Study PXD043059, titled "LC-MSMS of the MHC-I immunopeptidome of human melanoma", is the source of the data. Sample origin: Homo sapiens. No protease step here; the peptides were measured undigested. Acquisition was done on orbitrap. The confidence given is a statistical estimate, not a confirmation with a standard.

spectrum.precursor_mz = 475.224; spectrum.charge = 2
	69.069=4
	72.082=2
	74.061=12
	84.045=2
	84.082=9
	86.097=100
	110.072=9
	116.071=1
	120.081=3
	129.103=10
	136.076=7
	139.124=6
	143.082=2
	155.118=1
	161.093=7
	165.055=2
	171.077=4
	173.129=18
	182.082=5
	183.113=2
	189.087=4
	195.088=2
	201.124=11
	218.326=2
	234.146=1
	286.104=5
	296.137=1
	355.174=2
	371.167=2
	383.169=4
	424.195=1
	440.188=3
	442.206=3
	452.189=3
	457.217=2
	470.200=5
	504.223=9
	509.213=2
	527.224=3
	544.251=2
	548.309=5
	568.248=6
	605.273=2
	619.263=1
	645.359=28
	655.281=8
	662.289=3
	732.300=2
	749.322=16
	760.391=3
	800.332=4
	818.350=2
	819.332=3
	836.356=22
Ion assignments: 182.082 (y1 +Y), 504.223 (y4 +HGQ), 605.273 (y5 +T), 662.289 (y6 +G), 749.322 (y7 +S), 836.356 (y8 +S), 201.124 (b2 +IS), 732.300 (y7-NH3), 818.350 (y8-H2O), 819.332 (y8-NH3), 183.113 (b2-H2O), 173.129 (a2), 195.088 (int(HG)), 296.137 (int(GTH)), 383.169 (int(SGTH)), 424.195 (int(THGQ)), 74.061 (imm T), 84.045 (imm Q-NH3), 86.097 (imm L/I), 110.072 (imm H), 136.076 (imm Y)
Proposed peptide: ISSGTHGQY, very strong
Molecular formula: C40H60N12O15
Intensity explained: 62%
Bond coverage: 6 of 8
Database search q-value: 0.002
Species: Homo sapiens
Measured neutral mass: 948.433 Da
Order not fixed by the main ion series: H6-Q8